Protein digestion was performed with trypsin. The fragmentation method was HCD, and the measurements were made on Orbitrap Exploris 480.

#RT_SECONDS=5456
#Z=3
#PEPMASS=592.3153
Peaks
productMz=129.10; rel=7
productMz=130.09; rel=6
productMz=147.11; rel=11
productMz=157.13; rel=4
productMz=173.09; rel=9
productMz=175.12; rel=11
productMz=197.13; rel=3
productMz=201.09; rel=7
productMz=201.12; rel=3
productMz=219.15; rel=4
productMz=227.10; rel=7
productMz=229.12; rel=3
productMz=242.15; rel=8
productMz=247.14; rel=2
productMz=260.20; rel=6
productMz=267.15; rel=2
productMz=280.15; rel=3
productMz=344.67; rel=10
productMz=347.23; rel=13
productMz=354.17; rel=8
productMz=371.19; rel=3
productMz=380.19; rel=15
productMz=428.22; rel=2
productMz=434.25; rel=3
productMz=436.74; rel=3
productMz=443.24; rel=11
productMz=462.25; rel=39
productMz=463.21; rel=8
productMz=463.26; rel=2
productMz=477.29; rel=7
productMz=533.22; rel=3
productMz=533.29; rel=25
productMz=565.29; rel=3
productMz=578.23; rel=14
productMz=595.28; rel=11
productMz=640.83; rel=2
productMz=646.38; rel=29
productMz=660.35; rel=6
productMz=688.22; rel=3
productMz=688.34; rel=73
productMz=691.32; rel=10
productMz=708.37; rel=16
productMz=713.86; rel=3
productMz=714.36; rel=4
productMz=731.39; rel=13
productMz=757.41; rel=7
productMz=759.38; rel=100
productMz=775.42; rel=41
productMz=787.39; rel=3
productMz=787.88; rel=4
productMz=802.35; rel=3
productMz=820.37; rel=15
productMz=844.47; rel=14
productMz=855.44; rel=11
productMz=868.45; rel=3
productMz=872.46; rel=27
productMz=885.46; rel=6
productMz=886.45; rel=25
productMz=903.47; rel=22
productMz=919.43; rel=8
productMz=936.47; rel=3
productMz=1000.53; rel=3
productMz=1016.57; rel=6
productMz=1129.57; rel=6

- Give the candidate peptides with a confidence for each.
  RSFAPEALQELADSLK - 0.99

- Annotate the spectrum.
  129.10: y1-H2O, 130.09: y1-NH3, 147.11: y1, 173.09: int. EA-CO, 201.09: int. EA, 201.12: int. SL, 227.10: int. PE, 242.15: int. LQ, 260.20: y2, 267.15: y5(2+), 280.15: b5(2+), 344.67: b6(2+), 347.23: y3, 371.19: b7-H2O(2+), 380.19: b7(2+), 428.22: b8-NH3(2+), 434.25: a4, 436.74: b8(2+), 443.24: y8-H2O(2+), 462.25: b4, 533.29: y5, 565.29: b10(2+), 646.38: y6, 660.35: a6, 688.34: b6, 757.41: y7-H2O, 759.38: b7, 775.42: y7, 844.47: a8, 855.44: b8-NH3, 872.46: b8, 885.46: y8-H2O, 886.45: y8-NH3, 903.47: y8, 1000.53: b9, 1016.57: y9, 1129.57: b10

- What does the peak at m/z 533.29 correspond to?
  The peak at m/z 533.29 is the ion y5, which here means the last 5 residues (ADSLK), charge 1+.

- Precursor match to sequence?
  Error -1.1 ppm vs. calculated m/z 592.3160.